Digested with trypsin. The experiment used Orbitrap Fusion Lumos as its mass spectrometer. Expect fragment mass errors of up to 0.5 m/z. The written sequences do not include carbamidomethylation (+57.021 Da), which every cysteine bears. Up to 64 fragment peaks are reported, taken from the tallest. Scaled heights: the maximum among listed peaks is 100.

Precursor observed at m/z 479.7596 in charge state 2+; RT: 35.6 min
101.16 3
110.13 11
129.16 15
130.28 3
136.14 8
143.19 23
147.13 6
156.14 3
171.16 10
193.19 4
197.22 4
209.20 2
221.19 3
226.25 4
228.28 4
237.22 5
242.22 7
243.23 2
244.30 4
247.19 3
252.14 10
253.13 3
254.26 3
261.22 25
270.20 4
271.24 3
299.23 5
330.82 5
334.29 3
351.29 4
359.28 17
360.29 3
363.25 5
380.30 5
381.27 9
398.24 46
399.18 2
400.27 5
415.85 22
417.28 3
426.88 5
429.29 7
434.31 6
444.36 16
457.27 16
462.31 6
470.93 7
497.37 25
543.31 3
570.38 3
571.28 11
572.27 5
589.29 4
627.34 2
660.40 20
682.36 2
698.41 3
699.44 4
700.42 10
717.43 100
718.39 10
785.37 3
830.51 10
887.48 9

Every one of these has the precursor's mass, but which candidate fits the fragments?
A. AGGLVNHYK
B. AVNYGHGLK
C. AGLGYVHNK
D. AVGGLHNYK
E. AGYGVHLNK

Answer: C
Ion matches (b and y): 10 for A, 5 for B, 17 for C, 6 for D and 9 for E.

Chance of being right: 99%
Assignments: 147.13 -> y1 +K, 261.22 -> y2 +N, 398.24 -> y3 +H, 497.37 -> y4 +V, 660.40 -> y5 +Y, 717.43 -> y6 +G, 359.28 -> y6^2, 830.51 -> y7 +L, 415.85 -> y7^2, 887.48 -> y8 +G, 129.16 -> b2 +AG, 242.22 -> b3 +L, 299.23 -> b4 +G, 462.31 -> b5 +Y, 698.41 -> b7 +VH, 380.30 -> y3-18, 381.27 -> y3-17, 699.44 -> y6-18, 700.42 -> y6-17, 543.31 -> b6-18, 101.16 -> a2, 434.31 -> a5, 444.36 -> y8^2 or b5-18, 110.13 -> imm(H), 136.14 -> imm(Y), 399.18 -> y3 iso1, 718.39 -> y6 iso1